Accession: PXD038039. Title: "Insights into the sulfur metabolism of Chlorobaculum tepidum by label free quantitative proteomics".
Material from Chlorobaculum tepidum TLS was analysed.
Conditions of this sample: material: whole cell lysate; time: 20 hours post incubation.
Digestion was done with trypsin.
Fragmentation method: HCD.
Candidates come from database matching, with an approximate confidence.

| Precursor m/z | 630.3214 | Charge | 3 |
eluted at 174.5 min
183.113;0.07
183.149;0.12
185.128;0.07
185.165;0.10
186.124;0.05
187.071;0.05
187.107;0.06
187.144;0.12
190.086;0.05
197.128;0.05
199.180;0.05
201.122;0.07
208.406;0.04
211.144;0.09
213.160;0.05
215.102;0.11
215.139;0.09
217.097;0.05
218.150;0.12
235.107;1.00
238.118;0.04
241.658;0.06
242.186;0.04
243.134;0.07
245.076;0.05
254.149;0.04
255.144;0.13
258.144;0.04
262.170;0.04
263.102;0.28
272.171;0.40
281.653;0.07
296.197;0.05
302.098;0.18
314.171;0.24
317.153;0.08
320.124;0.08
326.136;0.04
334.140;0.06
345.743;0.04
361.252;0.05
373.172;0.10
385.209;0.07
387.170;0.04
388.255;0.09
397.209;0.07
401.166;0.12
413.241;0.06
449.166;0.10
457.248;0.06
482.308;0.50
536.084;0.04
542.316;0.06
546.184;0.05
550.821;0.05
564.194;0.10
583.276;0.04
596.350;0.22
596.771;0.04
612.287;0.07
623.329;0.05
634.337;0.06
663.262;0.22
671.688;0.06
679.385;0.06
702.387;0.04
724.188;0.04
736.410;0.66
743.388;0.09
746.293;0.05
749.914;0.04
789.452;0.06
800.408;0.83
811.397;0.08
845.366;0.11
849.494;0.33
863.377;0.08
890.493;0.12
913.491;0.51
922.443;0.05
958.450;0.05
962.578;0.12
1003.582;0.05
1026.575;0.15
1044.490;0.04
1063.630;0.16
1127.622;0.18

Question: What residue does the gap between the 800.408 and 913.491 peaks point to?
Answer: The distance between the peaks is 113.083, which fits the residue mass of leucine or isoleucine (L/I), 113.084.

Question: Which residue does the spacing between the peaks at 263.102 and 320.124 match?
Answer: The step is 57.022; glycine (G) has residue mass 57.021 and matches it.

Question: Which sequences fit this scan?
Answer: DFGEDVVTILGM(ox)NPLPR (99%)

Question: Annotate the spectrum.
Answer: 183.11 internal VT-18 | 183.15 internal PL-28 | 187.07 internal GE | 187.11 internal DV-28 | 187.14 internal TI-28 | 197.13 internal TI-18 | 201.12 internal VT | 211.14 internal PL | 215.10 internal DV | 215.14 internal TI | 235.11 a2 | 241.66 y4^2+ | 245.08 internal ED | 255.14 y2-17 | 263.10 b2 | 272.17 y2 | 302.10 internal GED | 314.17 internal DVV | 320.12 b3 | 334.14 internal FGE | 401.17 internal GEDV | 449.17 b4 | 457.25 y8^2+ | 482.31 y4 | 546.18 b5-18 | 564.19 b5 | 596.35 y5 | 663.26 b6 | 679.39 y6-64 | 736.41 y7-64 | 743.39 y6 | 800.41 y7 | 845.37 b8-18 | 849.49 y8-64 | 863.38 b8 | 913.49 y8 | 958.45 b9-18 | 962.58 y9-64 | 1026.58 y9 | 1063.63 y10-64 | 1127.62 y10